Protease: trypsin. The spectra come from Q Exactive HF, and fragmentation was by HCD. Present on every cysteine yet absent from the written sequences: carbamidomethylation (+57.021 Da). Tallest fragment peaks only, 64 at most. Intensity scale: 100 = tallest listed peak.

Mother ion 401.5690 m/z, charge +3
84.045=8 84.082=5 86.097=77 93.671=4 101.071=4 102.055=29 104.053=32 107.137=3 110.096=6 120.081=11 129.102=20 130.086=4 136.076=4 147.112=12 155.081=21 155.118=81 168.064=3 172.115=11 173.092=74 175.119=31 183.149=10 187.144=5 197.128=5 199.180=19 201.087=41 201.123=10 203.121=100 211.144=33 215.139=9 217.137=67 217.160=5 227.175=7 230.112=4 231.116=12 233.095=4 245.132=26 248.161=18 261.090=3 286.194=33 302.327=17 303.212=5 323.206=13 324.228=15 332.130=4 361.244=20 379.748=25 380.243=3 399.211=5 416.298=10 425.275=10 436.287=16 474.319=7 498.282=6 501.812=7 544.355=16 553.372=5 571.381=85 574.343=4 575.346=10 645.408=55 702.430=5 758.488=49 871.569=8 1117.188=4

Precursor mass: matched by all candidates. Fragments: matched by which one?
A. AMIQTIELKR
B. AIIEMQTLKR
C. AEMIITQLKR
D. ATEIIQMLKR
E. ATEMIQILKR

The answer is C, AEMIITQLKR.

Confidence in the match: 99%
Fragment matches: {"84.045": "imm E-18", "84.082": "imm K-17", "86.097": "imm L/I", "101.071": "imm Q", "102.055": "imm E", "104.053": "imm M", "173.092": "a2", "175.119": "y1", "201.087": "b2", "303.212": "y2", "323.206": "y5^2", "332.130": "b3", "379.748": "y6^2", "416.298": "y3", "436.287": "y7^2", "501.812": "y8^2", "544.355": "y4", "645.408": "y5", "758.488": "y6", "871.569": "y7"}